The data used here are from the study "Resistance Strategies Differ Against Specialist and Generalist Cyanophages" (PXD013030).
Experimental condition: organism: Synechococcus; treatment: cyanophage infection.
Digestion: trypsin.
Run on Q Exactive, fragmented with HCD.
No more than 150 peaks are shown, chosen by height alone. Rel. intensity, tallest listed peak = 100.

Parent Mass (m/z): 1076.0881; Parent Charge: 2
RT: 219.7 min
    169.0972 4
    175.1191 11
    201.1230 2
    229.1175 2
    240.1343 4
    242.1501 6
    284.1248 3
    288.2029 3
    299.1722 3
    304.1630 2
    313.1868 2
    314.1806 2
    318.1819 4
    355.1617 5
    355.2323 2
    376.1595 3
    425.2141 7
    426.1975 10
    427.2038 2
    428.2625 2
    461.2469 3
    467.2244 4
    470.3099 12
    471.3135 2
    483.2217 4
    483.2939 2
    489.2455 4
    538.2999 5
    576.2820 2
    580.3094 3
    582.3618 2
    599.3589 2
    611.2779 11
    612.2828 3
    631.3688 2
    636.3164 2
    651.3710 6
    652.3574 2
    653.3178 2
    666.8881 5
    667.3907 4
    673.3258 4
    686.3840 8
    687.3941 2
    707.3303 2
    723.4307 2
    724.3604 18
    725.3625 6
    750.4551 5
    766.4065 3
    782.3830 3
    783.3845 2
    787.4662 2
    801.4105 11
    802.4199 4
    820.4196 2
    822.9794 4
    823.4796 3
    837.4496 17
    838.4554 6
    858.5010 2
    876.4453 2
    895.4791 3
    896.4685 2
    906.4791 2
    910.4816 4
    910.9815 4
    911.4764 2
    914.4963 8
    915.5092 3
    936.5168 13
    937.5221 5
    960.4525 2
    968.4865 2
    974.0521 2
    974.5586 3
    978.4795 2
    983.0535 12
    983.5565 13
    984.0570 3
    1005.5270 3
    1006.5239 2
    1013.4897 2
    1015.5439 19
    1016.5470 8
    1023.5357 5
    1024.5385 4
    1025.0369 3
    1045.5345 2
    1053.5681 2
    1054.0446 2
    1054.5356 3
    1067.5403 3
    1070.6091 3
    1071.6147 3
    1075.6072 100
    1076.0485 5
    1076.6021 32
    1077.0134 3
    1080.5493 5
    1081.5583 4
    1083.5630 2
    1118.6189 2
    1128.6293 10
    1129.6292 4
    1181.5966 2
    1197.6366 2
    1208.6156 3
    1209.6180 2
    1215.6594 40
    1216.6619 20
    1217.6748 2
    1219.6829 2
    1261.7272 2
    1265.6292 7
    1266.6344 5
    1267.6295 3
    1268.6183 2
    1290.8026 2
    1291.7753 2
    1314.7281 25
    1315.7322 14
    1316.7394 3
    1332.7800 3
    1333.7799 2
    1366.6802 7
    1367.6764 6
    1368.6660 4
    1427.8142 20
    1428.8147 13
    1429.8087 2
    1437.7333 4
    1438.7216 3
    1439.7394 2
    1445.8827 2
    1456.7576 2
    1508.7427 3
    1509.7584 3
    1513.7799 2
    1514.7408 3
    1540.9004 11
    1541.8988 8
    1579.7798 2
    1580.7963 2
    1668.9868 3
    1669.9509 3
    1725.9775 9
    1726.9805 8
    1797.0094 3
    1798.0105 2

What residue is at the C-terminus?
The residue is arginine (R).

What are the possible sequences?
ADPAAGQLLVSLTIDSEPVVR 99%

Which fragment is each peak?
- 175.1191: y1
- 470.3099: y4
- 686.3840: y6
- 801.4105: y7
- 914.4963: y8
- 1015.5439: y9
- 1128.6293: y10
- 1215.6594: y11
- 1314.7281: y12
- 1427.8142: y13
- 1540.9004: y14
- 1725.9775: y16
- 1797.0094: y17
- 983.0535: y19²⁺
- 284.1248: b3
- 355.1617: b4
- 426.1975: b5
- 483.2217: b6
- 611.2779: b7
- 724.3604: b8
- 837.4496: b9
- 936.5168: b10
- 974.0521: y19-H2O²⁺
- 707.3303: b8-NH3
- 820.4196: b9-NH3
- 1118.6189: b12-H2O
- 169.0972: int. PA
- 201.1230: int. SL
- 229.1175: int. ID
- 240.1343: int. PAA
- 242.1501: int. QL
- 299.1722: int. GQL
- 355.2323: int. QLL
- 425.2141: int. PAAGQ
- 538.2999: int. PAAGQL
- 427.2038: b5 M+1
- 471.3135: y4 M+1
- 612.2828: b7 M+1
- 725.3625: b8 M+1
- 802.4199: y7 M+1
- 838.4554: b9 M+1
- 937.5221: b10 M+1
- 974.5586: y19-H2O²⁺ M+1
- 983.5565: y19²⁺ M+1
- 984.0570: y19²⁺ M+2
- 1016.5470: y9 M+1
- 1129.6292: y10 M+1
- 1216.6619: y11 M+1
- 1217.6748: y11 M+2
- 1315.7322: y12 M+1
- 1316.7394: y12 M+2
- 1428.8147: y13 M+1
- 1429.8087: y13 M+2
- 1541.8988: y14 M+1
- 1726.9805: y16 M+1
- 1798.0105: y17 M+1

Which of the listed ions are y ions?
y1, y4, y6, y7, y8, y9, y10, y11, y12, y13, y14, y16, y17 and y19.

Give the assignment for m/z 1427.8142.
At m/z 1427.8142 the ion is y13, which denotes the last 13 residues (LVSLTIDSEPVVR), charge 1+.